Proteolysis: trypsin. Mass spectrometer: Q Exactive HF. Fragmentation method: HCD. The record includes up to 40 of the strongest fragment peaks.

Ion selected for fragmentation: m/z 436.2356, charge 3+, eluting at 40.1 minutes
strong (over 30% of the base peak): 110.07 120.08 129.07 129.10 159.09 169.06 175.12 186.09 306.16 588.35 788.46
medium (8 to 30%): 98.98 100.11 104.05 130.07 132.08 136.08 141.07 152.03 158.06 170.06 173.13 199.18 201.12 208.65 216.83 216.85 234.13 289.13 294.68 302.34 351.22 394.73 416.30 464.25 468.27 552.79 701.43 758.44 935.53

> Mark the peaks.
mz,ion
120.08,F immonium
788.46,y7
159.09,W immonium
588.35,y5
175.12,y1
169.06,b2-NH3
186.09,b2
173.13,internal-SI-CO
701.43,y6
416.30,y3
394.73,y7++
935.53,y8
468.27,y8++
201.12,internal-SI
294.68,y5++
208.65,y3++
351.22,y6++
552.79,y9-NH3++

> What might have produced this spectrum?
- GQWFSIGDLKR (99%)